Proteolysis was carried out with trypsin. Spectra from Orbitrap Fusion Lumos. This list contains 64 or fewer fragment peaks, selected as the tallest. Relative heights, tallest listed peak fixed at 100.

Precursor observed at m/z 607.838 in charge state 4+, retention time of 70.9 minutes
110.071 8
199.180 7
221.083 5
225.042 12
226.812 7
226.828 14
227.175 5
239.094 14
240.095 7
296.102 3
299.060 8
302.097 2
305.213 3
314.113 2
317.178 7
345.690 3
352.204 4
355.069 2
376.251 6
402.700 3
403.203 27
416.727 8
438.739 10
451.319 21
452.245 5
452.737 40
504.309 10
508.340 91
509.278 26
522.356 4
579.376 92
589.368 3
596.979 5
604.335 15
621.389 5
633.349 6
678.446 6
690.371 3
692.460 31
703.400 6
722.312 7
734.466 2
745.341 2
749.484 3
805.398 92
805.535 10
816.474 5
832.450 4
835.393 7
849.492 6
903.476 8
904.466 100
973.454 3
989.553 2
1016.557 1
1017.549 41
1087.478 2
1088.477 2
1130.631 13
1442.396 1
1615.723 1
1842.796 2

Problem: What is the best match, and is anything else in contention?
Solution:
1) (tmtpro)-AGGNVEAFVTTDNVAVGAK(tmtpro) (99%)

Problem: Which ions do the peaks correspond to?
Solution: 305.213 [intact tag]; 376.251 [b1]; 451.319 [y1]; 522.356 [y2]; 579.376 [y3]; 604.335 [b4]; 678.446 [y4]; 703.400 [b5]; 749.484 [y5]; 832.450 [b6]; 903.476 [b7]
Likely also present: (tmtpro)-AQEGDVILIAGK(tmtpro)/3 at m/z 608.04, with 504.309 [b2]; 508.340 [y2]; 633.349 [b3]; 690.371 [b4]; 692.460 [y4]; 805.398 [b5]; 904.466 [b6]; 1017.549 [b7]; 1130.631 [b8]